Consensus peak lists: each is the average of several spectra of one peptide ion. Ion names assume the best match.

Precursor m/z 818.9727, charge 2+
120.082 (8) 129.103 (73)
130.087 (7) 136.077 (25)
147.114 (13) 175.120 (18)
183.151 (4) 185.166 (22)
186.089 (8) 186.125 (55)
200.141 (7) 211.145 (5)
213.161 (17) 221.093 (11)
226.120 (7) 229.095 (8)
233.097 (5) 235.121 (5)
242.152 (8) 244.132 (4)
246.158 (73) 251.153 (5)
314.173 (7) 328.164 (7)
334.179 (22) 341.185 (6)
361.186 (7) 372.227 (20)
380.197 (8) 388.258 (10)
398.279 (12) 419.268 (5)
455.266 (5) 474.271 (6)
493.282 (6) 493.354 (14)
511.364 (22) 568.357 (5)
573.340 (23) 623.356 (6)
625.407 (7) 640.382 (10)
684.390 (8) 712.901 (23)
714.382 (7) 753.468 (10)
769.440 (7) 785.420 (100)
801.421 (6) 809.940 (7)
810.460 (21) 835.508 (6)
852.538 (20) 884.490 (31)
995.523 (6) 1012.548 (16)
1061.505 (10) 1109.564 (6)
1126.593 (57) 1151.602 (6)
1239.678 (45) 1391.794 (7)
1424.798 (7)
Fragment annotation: 175.12 = y(1) +R; 246.16 = y(2) +A; 361.19 = y(3) +D; 474.27 = y(4) +I; 573.34 = y(5) +V; 785.42 = y(7) +PD; 884.49 = y(8) +V; 1012.55 = y(9) +Q; 1126.59 = y(10) +N; 1239.68 = y(11) +L; 684.39 = y(12)++ +K; 1424.80 = y(13) +G; 712.90 = y(13)++; 769.44 = y(14)++ +L; 213.16 = b(2) +VL; 398.28 = b(4) +GK; 511.36 = b(5) +L; 625.41 = b(6) +N; 753.47 = b(7) +Q; 852.54 = b(8) +V; 1391.79 = b(13); 995.52 = y(9)-NH3; 1109.56 = y(10)-NH3; 493.35 = b(5)-H2O; 835.51 = b(8)-NH3; 185.17 = a(2); 810.46 = precursor-NH3++; 186.13 = int. GK; 455.27 = int. LNQV
Peptide matches:
1. VLGKLNQVPDVIDAR (99%)
Theoretical neutral mass: 1635.9308 Da | Explained intensity: 65% | Backbone bonds with an ion: 13 of 14 | Protein match: GTP pyrophosphokinase (relA, P0AG20) | Residues whose order the peaks leave open: P9-D10

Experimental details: The sample was obtained from Escherichia coli. Note that fragmentation was by HCD.